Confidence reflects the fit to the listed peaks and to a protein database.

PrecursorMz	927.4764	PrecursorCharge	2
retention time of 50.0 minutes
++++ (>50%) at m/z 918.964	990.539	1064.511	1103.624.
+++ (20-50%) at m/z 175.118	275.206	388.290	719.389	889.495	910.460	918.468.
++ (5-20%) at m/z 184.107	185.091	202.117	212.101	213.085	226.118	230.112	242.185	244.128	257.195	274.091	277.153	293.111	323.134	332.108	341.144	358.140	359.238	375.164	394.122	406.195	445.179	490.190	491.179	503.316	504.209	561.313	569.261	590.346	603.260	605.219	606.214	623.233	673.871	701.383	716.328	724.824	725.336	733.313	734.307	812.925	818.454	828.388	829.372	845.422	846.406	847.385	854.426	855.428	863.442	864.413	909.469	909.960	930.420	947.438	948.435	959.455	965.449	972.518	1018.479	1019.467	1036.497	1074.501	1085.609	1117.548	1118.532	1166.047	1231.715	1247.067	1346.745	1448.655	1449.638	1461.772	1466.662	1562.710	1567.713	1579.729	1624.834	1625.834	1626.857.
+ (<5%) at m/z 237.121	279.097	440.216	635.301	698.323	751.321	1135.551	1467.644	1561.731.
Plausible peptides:
1. QTYDDKLTAVESDLKK: 0.99
Modified residues: none
Precursor error: -1.9 ppm
Intensity explained: 67%
Cleavages seen: 15 of 15
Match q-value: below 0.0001
Species: Homo sapiens
Assigned peaks: 275.206 is y2+ | 388.290 is y3+ | 503.316 is y4+ | 590.346 is y5+ | 719.389 is y6+ | 818.454 is y7+ | 889.495 is y8+ | 990.539 is y9+ | 1103.624 is y10+ | 1231.715 is y11+ | 1346.745 is y12+ | 673.871 is y12++ | 1461.772 is y13+ | 1624.834 is y14+ | 812.925 is y14++ | 863.442 is y15++ | 230.112 is b2+ | 623.233 is b5+ | 751.321 is b6+ | 864.413 is b7+ | 965.449 is b8+ | 1036.497 is b9+ | 1135.551 is b10+ | 1466.662 is b13+ | 1579.729 is b14+ | 854.426 is b15++ | 257.195 is y2-H2O+ | 701.383 is y6-H2O+ | 972.518 is y9-H2O+ | 1085.609 is y10-H2O+ | 212.101 is b2-H2O+ | 213.085 is b2-NH3+ | 375.164 is b3-H2O+ | 490.190 is b4-H2O+ | 491.179 is b4-NH3+ | 605.219 is b5-H2O+ | 733.313 is b6-H2O+ | 847.385 is b7-NH3+ | 947.438 is b8-H2O+ | 948.435 is b8-NH3+ | 1018.479 is b9-H2O+ | 1019.467 is b9-NH3+ | 1117.548 is b10-H2O+ | 1118.532 is b10-NH3+ | 1448.655 is b13-H2O+ | 1449.638 is b13-NH3+ | 724.824 is b13-H2O++ | 1561.731 is b14-H2O+ | 1562.710 is b14-NH3+ | 845.422 is b15-H2O++ | 202.117 is a2+ | 918.468 is parent-H2O++ | 918.964 is parent-NH3++ | 242.185 is int KL | 244.128 is int DK | 279.097 is int YD | 332.108 is int ESD | 394.122 is int YDD | 1625.834 is y14+ iso1

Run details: The biological material was derived from Homo sapiens. Sample details: material: retinal pigment epithelium, organelle-enriched fraction; clinical group: early AMD (Minnesota Grading System stage 2). enzyme=trypsin. The measurements were made on Orbitrap Fusion Lumos.